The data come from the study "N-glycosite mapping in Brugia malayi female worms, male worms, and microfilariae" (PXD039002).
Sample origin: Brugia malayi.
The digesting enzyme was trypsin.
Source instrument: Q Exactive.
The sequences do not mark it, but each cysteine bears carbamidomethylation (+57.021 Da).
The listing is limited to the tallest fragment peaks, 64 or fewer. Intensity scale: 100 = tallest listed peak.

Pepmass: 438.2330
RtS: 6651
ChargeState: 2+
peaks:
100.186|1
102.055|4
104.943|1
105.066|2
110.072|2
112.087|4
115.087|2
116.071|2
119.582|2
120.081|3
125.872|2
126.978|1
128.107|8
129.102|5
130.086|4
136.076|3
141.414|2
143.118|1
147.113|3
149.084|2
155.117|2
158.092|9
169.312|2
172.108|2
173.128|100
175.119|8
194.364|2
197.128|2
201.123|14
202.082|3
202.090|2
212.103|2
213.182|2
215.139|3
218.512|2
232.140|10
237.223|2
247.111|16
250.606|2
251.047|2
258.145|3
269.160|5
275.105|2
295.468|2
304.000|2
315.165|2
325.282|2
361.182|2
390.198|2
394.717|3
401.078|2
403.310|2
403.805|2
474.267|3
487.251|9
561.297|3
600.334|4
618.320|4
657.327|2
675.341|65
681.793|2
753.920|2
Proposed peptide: SIGGSLEGR
How sure: 99%
Modified residues: none
Mass error: +0.7 ppm
Intensity explained: 66%
Bond coverage: 8 of 8
Protein match: Acetyl-CoA hydrolase/transferase C-terminal domain-containing protein (bma-acer-1.1, A0A0H5S8H0)
Protein positions: 29-37
Species: Brugia malayi
Precursor neutral mass: 874.451 Da
Order taken from the database: none
Peak assignments:
Imm-E 102.055
Imm-R-NH3 112.087
y1-NH3 158.092
a2 173.128
y1 175.119
b2 201.123
GGS internal 202.082
y2 232.140
b3 258.145
b4 315.165
y3 361.182
y8++ 394.717
y4 474.267
y5 561.297
y6 618.320
y7-H2O 657.327
y7 675.341